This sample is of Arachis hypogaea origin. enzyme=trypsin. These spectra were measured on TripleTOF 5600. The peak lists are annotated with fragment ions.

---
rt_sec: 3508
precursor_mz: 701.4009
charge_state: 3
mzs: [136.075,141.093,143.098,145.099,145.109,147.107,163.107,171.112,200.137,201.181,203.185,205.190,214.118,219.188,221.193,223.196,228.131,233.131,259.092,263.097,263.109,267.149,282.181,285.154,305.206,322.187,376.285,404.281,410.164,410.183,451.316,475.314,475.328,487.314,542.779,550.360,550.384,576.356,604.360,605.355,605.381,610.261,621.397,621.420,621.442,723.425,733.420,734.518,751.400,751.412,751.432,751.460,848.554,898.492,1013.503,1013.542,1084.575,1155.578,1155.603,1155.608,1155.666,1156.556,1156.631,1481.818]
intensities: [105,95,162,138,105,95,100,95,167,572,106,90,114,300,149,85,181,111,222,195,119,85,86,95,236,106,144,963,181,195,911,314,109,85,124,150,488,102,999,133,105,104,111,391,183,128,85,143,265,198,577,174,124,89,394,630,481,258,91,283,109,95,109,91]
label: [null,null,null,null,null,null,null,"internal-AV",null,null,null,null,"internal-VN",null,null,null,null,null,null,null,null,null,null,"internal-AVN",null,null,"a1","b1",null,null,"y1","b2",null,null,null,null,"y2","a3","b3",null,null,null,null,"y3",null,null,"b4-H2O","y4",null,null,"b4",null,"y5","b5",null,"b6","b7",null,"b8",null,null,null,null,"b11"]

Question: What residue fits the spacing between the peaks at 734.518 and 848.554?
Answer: The spacing comes out at 114.036. That corresponds to asparagine (N), residue mass 114.043.

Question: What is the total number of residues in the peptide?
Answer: Its length is 14 residues.

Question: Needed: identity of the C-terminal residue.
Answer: Lysine, written K.

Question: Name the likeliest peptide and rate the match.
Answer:
- (+304.21)-VAEFFDAAVNLAVK(+304.21) [99%]

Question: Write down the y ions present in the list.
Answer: y1, y2, y3, y4 and y5.

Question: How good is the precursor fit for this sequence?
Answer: From the calculated m/z, 701.4084, an error of -10.7 ppm follows.

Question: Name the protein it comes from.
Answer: Serine hydroxymethyltransferase (Ahy_Scaffold1g107467, A0A444WW04), residues 443 to 456.